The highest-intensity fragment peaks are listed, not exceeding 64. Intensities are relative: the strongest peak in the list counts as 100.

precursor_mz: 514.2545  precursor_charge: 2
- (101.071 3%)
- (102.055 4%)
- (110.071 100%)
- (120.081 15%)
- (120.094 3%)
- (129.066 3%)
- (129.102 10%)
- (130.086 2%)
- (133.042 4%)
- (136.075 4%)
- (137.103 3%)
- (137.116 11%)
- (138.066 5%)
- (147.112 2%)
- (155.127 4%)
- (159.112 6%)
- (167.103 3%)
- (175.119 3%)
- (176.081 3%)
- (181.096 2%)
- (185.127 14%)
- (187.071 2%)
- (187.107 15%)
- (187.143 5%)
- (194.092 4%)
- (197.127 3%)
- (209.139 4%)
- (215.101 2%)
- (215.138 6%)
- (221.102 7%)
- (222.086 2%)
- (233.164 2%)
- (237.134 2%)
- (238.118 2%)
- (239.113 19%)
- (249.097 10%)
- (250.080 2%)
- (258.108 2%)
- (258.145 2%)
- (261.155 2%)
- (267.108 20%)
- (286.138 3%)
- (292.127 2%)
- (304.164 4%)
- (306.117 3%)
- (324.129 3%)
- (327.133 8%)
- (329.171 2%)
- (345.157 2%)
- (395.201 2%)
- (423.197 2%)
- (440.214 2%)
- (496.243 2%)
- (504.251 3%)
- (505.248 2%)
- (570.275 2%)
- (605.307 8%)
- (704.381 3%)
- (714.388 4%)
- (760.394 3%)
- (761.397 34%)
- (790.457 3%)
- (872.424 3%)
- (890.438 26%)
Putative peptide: HEGVFIC[Carbamidomethyl]R[Label:13C(6)15N(4)]
Probability: 99%
Alternative assignments: -
Mods: carbamidomethylation on C7 and a heavy SILAC label on R8 | Precursor mass error: -0.0 ppm | Matched intensity: 64% | Bonds covered: 6 of 7 | From protein: rRNA 2'-O-methyltransferase fibrillarin (FBL, P22087) | Residues: 93-100 | Measured neutral mass: 1026.494 Da | Order not fixed by the main ion series: F5-I6
Matched peaks: [(102.055, "imm(E)"), (110.071, "imm(H)"), (120.081, "imm(F)"), (133.042, "imm(C(cam))"), (185.127, "y1"), (187.071, "internal EG"), (239.113, "a2"), (249.097, "b2-H2O"), (267.108, "b2"), (286.138, "internal EGV"), (304.164, "internal GVF"), (306.117, "b3-H2O"), (324.129, "b3"), (345.157, "y2"), (395.201, "a4"), (423.197, "b4"), (505.248, "precursor-H2O²⁺"), (605.307, "y4"), (704.381, "y5"), (761.397, "y6"), (872.424, "y7-H2O"), (890.438, "y7")]

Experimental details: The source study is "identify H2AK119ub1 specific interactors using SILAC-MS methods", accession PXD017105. The sample was taken from Homo sapiens. Recorded for this sample: strain: HEK293T; material: nuclear extract pull-down; extract: mononucleosome pull-down, in-gel digest; bait: H2AK119ub1 mononucleosome and unmodified H2A mononucleosome mixed. Proteolysis: trypsin. The instrument was Q Exactive, and the fragmentation method was HCD.